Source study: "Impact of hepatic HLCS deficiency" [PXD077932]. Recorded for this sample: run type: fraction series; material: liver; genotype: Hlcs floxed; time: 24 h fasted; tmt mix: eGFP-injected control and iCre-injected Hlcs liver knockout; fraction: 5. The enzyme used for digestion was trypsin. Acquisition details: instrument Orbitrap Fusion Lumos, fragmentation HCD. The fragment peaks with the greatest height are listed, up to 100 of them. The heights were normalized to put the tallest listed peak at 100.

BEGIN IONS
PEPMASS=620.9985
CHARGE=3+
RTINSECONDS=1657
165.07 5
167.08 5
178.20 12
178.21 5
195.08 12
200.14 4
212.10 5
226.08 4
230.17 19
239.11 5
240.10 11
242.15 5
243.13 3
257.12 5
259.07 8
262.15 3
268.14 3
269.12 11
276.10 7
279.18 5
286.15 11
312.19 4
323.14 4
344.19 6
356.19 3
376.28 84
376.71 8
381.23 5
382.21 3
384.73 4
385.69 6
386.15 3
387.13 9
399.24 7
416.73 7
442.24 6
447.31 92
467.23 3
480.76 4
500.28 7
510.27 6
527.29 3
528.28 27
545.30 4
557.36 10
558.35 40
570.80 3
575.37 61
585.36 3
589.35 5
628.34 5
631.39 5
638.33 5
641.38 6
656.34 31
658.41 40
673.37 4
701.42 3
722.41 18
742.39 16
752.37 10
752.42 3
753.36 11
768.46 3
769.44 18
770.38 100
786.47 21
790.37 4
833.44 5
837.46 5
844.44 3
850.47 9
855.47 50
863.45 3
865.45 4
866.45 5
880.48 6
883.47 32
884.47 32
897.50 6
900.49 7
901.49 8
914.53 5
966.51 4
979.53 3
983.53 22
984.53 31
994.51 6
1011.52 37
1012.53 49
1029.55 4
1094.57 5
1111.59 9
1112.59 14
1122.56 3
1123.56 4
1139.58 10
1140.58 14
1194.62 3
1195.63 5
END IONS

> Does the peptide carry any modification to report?
Yes. The peptide carries the following: oxidation on M10 and a TMT 6/10/11-plex tag on K13.

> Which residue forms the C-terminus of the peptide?
K (lysine).

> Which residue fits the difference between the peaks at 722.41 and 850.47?
Gap 128.06: glutamine (Q), residue mass 128.06.

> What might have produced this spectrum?
ERLEQNLQQM(+15.99)QAK(+229.16) [99%]

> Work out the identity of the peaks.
{"230.17": "cleaved tag", "242.15": "LQ internal", "243.13": "LE internal", "257.12": "QQ internal", "268.14": "b2-H2O", "269.12": "b2-NH3", "276.10": "QM(+15.99) internal", "286.15": "b2", "356.19": "QNL internal", "376.28": "y1", "381.23": "b3-H2O", "382.21": "b3-NH3", "385.69": "b6^2", "399.24": "b3", "442.24": "b7^2", "447.31": "y2", "500.28": "a4", "510.27": "b4-H2O", "527.29": "RLEQ internal", "528.28": "b4", "557.36": "y3-H2O", "558.35": "y3-NH3", "575.37": "y3", "628.34": "a5", "638.33": "b5-H2O", "656.34": "b5", "658.41": "y4-CH4SO", "722.41": "y4", "742.39": "a6", "752.37": "b6-H2O", "753.36": "b6-NH3", "770.38": "b6", "786.47": "y5-CH4SO", "833.44": "y5-NH3", "850.47": "y5", "855.47": "a7", "865.45": "b7-H2O", "883.47": "b7", "884.47": "b7 isotope", "914.53": "y6-CH4SO", "983.53": "a8", "1011.52": "b8", "1111.59": "a9", "1122.56": "b9-NH3", "1139.58": "b9", "1140.58": "b9 isotope"}

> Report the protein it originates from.
Nucleoprotein TPR (Tpr, F6ZDS4), residues 1358 to 1370.